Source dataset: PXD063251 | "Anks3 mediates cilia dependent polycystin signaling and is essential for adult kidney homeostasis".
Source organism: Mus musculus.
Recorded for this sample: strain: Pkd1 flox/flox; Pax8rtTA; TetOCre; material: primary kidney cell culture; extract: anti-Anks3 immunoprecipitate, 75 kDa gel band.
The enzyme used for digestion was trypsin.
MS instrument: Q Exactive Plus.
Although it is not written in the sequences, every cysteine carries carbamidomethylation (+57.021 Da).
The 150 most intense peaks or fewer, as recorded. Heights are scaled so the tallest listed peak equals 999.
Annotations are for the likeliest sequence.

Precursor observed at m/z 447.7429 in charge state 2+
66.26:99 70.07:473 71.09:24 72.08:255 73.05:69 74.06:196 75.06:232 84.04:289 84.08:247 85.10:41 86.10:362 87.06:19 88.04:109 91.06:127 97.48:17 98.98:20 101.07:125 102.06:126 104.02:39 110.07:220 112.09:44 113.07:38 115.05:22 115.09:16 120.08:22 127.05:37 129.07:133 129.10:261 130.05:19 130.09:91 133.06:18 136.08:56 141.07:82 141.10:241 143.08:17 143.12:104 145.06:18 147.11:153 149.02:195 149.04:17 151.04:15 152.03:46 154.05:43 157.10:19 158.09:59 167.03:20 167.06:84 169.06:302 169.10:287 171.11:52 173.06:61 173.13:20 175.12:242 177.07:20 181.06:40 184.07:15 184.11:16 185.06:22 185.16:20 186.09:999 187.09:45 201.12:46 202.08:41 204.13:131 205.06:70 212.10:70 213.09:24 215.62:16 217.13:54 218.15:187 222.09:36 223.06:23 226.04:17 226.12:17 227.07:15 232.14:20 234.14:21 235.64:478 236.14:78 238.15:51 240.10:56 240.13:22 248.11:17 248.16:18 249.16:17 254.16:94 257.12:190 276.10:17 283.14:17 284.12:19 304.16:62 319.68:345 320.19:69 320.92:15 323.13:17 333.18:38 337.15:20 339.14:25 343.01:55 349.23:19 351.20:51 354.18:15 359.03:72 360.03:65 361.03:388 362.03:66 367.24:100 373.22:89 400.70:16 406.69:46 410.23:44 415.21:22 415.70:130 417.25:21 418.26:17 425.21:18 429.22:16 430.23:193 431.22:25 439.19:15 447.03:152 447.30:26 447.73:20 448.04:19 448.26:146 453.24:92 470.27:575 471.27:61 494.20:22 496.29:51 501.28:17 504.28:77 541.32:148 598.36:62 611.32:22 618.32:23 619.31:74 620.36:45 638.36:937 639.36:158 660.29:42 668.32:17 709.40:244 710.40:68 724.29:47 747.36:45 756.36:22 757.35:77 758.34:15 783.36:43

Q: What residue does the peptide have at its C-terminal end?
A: Arginine (R).

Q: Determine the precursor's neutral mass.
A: (m/z − 1.00728) × 2 = 893.471 Da.

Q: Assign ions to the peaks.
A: 175.12 is y1; 373.22 is y3; 470.27 is y4; 235.64 is y4++; 638.36 is y6; 319.68 is y6++; 709.40 is y7; 186.09 is b2; 257.12 is b3; 354.18 is b4; 425.21 is b5; 453.24 is y4-NH3; 620.36 is y6-H2O; 169.06 is b2-NH3; 240.10 is b3-NH3; 337.15 is b4-NH3; 158.09 is a2; 141.10 is int. AP-CO; 169.10 is int. AP; 240.13 is int. APA; 70.07 is imm P; 74.06 is imm T; 84.04 is imm Q-NH3; 101.07 is imm Q; 112.09 is imm R-NH3; 187.09 is b2 M+1; 236.14 is y4++ M+1; 320.19 is y6++ M+1; 471.27 is y4 M+1; 639.36 is y6 M+1; 710.40 is y7 M+1

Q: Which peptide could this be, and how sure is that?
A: GQAPAPPTR
ID confidence: firm, 99%

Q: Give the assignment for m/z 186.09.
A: m/z 186.09 is identified as b2, representing the first 2 residues (GQ), charge 1+.

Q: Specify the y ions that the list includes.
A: y1, y3, y4, y6 and y7.

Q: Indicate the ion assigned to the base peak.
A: It is b2 at m/z 186.09: the first 2 residues (GQ), charge 1+.

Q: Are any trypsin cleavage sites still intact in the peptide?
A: It has none.